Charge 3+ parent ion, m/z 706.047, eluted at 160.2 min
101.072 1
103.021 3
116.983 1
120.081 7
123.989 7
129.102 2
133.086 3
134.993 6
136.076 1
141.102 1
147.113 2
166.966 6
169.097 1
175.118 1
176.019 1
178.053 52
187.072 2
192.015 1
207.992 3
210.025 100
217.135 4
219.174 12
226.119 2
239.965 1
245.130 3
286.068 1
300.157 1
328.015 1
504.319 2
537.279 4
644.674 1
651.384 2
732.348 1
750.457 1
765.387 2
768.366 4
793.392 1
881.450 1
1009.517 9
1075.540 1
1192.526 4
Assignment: TPQGPGMVLLLPFIDSFQR (prob. 90%)
Monoisotopic mass: 2115.1187 Da | Explained intensity: 11% | Bonds covered: 6 of 18 | From protein: Stomatin-like protein 1 (STOML1, Q9UBI4) | Residues: 98-116 | Protein's organism: Homo sapiens
Ion assignments:
m/z 101.072: imm Q
m/z 120.081: imm F
m/z 175.118: y1+
m/z 537.279: y4+
m/z 765.387: y6+
m/z 768.366: b8+
m/z 881.450: b9+
m/z 1009.517: y8+

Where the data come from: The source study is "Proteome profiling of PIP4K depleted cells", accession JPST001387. Origin (species): Homo sapiens. Sample details: strain: U2OS; material: cells. enzyme=trypsin. Spectra were acquired on Q Exactive.